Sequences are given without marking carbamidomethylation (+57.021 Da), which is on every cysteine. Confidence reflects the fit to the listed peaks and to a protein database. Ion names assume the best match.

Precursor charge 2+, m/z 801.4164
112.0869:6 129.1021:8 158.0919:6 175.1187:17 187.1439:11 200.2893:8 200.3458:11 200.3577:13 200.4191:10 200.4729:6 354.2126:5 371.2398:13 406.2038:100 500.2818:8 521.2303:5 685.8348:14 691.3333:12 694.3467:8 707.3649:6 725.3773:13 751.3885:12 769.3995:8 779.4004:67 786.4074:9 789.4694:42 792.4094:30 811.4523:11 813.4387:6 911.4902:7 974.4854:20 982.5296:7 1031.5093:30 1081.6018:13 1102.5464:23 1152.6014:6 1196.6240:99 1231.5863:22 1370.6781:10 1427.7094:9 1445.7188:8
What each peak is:
175.12  y1
406.20  y4
521.23  y5
691.33  y7
974.49  y10
1031.51  y11
1102.55  y12
1231.59  y13
694.35  y14²⁺
371.24  b3
500.28  b4
911.49  b9
982.53  b10
1081.60  b11
1196.62  b12
1370.68  b14
1427.71  b15
158.09  y1-NH3
685.83  y14-NH3²⁺
354.21  b3-NH3
187.14  a2
792.41  parent-H2O²⁺
112.09  immonium R-NH3
First choice: TLREAGPSVAVDSSGR
Estimated confidence: 0.99
Not ruled out: -
Formula: C65H112N22O25
Theoretical neutral mass: 1600.8169 Da
Precursor error: +0.8 ppm
Organism: Homo sapiens
Precursor neutral mass: 1600.818 Da
Order not fixed by the main ion series: T1-L2, P7-V9

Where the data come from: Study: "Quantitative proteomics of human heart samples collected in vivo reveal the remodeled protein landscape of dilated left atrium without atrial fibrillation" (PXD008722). This one is from Homo sapiens. Experimental condition: material: right atrium biopsy; clinical group: mitral valve regurgitation; fraction: 10. The proteins were cleaved with trypsin. Fragmentation: HCD; instrument: Q Exactive.